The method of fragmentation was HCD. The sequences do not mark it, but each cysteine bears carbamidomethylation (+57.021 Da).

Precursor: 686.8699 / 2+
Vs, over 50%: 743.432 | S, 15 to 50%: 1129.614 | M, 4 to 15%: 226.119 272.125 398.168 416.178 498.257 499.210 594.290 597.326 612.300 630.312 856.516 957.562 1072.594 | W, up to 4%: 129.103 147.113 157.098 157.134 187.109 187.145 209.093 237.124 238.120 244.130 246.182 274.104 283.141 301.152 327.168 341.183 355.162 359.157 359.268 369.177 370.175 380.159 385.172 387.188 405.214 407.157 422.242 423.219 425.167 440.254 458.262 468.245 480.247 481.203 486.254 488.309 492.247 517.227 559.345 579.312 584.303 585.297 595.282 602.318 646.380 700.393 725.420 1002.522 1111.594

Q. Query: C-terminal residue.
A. Residue: lysine (K).

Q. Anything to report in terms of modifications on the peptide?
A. None to report.

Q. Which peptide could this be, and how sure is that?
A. GSVGDTIPSAELVK
Assignment confidence: 0.99
Lower-ranked matches: none close

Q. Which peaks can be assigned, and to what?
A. 129.10 = y(1)-H2O | 147.11 = y(1) | 157.10 = VG internal | 187.11 = SV internal | 226.12 = b(3)-H2O | 244.13 = b(3) | 246.18 = y(2) | 272.13 = VGD internal | 274.10 = GDT internal | 283.14 = b(4)-H2O | 301.15 = b(4) | 359.16 = SVGD internal | 359.27 = y(3) | 385.17 = PSAE internal | 387.19 = GDTI internal | 398.17 = b(5)-H2O | 416.18 = b(5) | 488.31 = y(4) | 498.26 = PSAEL internal | 517.23 = b(6) | 559.35 = y(5) | 597.33 = PSAELV internal | 602.32 = a(7) | 612.30 = b(7)-H2O | 630.31 = b(7) | 646.38 = y(6) | 725.42 = y(7)-H2O | 743.43 = y(7) | 856.52 = y(8) | 957.56 = y(9) | 1072.59 = y(10) | 1111.59 = y(11)-H2O | 1129.61 = y(11)

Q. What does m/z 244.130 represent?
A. That's b(3) at m/z 244.130, in other words the first 3 residues (GSV), charge 1+.

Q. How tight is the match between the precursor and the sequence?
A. Calc. m/z 686.8696, error +0.5 ppm.

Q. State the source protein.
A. Proteasome activator complex subunit 4 (PSME4, Q14997), residues 1745 to 1758.

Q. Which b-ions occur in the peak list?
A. b3, b4, b5, b6 and b7.